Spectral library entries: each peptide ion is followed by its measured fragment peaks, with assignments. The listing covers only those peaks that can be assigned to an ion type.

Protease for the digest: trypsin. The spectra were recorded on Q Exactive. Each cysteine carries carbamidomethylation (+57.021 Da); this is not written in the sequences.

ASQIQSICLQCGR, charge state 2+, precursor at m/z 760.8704
131.081, 23 <a2>;
133.043, 51 <Imm-C(cam)>;
141.066, 92 <b2-H2O>;
158.092, 86 <y1-NH3>;
159.076, 51 <b2>;
175.119, 68 <y1>;
198.087, 97 <internal-SQ-H2O>;
214.155, 96 <internal-QI-CO>;
216.099, 160 <internal-SQ>;
232.140, 81 <y2>;
242.150, 81 <internal-QI>;
246.127, 30 <internal-IC-CO>;
269.125, 250 <b3-H2O>;
274.122, 32 <internal-IC>;
287.136, 306 <b3>;
311.171, 61 <internal-SQI-H2O>;
329.183, 32 <internal-SQI>;
361.154, 29 <internal-SIC>;
372.225, 30 <a4>;
375.144, 32 <y3-NH3>;
382.211, 28 <b4-H2O>;
392.170, 90 <y3>;
400.219, 75 <b4>;
402.180, 27 <internal-CLQ>;
503.201, 25 <y4-NH3>;
520.229, 126 <y4>;
552.255, 16 <y9-H2O(2+)>;
633.312, 178 <y5>;
672.824, 20 <y11-H2O(2+)>;
776.309, 27 <y6-NH3>;
793.344, 536 <y6>;
906.430, 208 <y7>;
993.463, 595 <y8>;
1104.501, 184 <y9-NH3>;
1121.525, 1000 <y9>;
1234.608, 204 <y10>
Estimated confidence: firm

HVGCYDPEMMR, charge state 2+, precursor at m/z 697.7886
102.055, 29 <Imm-E>;
104.054, 21 <Imm-M>;
110.072, 917 <Imm-H>;
112.088, 22 <Imm-R-NH3>;
133.044, 35 <Imm-C(cam)>;
136.076, 82 <Imm-Y>;
175.120, 184 <y1>;
209.140, 789 <a2>;
218.060, 13 <internal-GC>;
227.103, 98 <internal-PE>;
237.135, 299 <b2>;
276.146, 77 <b3-H2O>;
358.145, 73 <internal-PEM>;
420.176, 19 <y3-NH3>;
437.200, 84 <y3>;
646.275, 32 <y5-NH3>;
663.296, 1000 <y5>;
732.270, 43 <b6>;
1158.448, 217 <y9>;
1257.498, 36 <y10>
Estimated confidence: firm

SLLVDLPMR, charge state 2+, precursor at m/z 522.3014
104.054, 65 <Imm-M>;
112.087, 23 <Imm-R-NH3>;
158.093, 54 <y1-NH3>;
173.129, 1000 <a2>;
175.119, 237 <y1>;
183.150, 14 <internal-LP-CO>;
185.165, 187 <internal-LV-CO>;
201.124, 521 <b2>;
211.144, 15 <internal-LP>;
213.160, 38 <internal-LV>;
229.101, 44 <internal-PM>;
289.133, 43 <y2-NH3>;
306.162, 11 <y2>;
314.208, 74 <b3>;
326.171, 14 <internal-DLP>;
328.188, 67 <internal-LVD>;
386.186, 285 <y3-NH3>;
403.214, 192 <y3>;
498.290, 13 <y4-H2O>;
499.269, 40 <y4-NH3>;
516.297, 869 <y4>;
614.304, 19 <y5-NH3>;
631.324, 432 <y5>;
730.392, 319 <y6>;
843.478, 271 <y7>
Estimated confidence: firm

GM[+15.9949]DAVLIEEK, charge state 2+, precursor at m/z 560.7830
102.055, 236 <Imm-E>;
129.103, 981 <y1-H2O>;
130.086, 338 <y1-NH3>;
141.066, 419 <b2-CH4SO>;
147.113, 625 <y1>;
205.064, 560 <b2>;
256.093, 211 <b3-CH4SO>;
258.146, 482 <y2-H2O>;
276.155, 343 <y2>;
286.139, 844 <internal-DAV>;
320.091, 323 <b3>;
387.187, 1000 <y3-H2O>;
399.224, 360 <internal-DAVL>;
405.198, 348 <y3>;
518.279, 314 <y4>;
631.363, 889 <y5>;
916.499, 284 <y8>
Estimated confidence: firm

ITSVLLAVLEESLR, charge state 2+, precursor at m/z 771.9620
159.113, 125 <internal-SV-CO>;
175.119, 462 <y1>;
187.108, 114 <internal-SV>;
187.144, 314 <a2>;
197.129, 338 <b2-H2O>;
199.181, 141 <internal-LL-CO>;
201.123, 95 <internal-SL>;
215.139, 165 <b2>;
227.175, 178 <internal-LL>;
243.134, 176 <internal-LE>;
270.145, 157 <internal-TSV-H2O>;
284.160, 479 <b3-H2O>;
288.155, 154 <internal-TSV>;
375.234, 291 <y3>;
383.232, 148 <b4-H2O>;
397.283, 93 <internal-VLLA>;
504.276, 364 <y4>;
633.323, 142 <y5>;
746.405, 492 <y6>;
845.473, 729 <y7>;
916.515, 862 <y8>;
1029.593, 1000 <y9>;
1142.671, 162 <y10>
Estimated confidence: firm